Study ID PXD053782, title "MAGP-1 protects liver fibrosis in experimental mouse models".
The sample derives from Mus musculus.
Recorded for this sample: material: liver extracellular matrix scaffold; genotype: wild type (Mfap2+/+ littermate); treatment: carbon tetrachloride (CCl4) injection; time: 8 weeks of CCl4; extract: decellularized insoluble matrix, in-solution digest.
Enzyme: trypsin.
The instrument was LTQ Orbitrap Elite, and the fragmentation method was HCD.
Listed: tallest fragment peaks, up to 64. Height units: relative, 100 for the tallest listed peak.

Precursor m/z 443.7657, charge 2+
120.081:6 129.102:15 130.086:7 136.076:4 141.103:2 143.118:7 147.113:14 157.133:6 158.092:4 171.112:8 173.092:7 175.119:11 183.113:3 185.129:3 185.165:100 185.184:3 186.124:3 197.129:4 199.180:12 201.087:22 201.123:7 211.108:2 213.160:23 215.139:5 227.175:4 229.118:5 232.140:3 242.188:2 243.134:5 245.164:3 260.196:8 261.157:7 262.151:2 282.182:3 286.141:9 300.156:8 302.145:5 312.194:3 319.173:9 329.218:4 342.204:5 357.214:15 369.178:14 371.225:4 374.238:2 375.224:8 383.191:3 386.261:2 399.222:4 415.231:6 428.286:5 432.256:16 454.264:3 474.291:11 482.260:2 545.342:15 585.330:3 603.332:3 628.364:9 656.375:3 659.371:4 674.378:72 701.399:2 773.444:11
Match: LVAEVS(+27.99)LK [high, 90%]
Modified residues: formylation on S6 | Calculated monoisotopic mass: 885.5171 Da | Precursor mass error: -0.3 ppm | Explained intensity: 61% | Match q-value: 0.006 | Protein match: Protein-glutamine gamma-glutamyltransferase 2 (Tgm2, P21981) | Residues: 602-609 | Protein's organism: Mus musculus | Neutral mass: 885.517 Da
Marked peaks:
185.165,a_2
674.378,y_6
213.160,b_2
201.087,int AE
129.102,y_1-H2O
357.214,y_3-H2O
147.113,y_1
773.444,y_7
474.291,y_4
375.224,y_3
171.112,int VA
260.196,y_2
300.156,int VAE
173.092,int AE-CO
201.123,int EV-CO
143.118,int VA-CO
130.086,y_1-NH3
229.118,int EV
399.222,int VAEV
603.332,y_5
242.188,y_2-H2O
211.108,int EV-H2O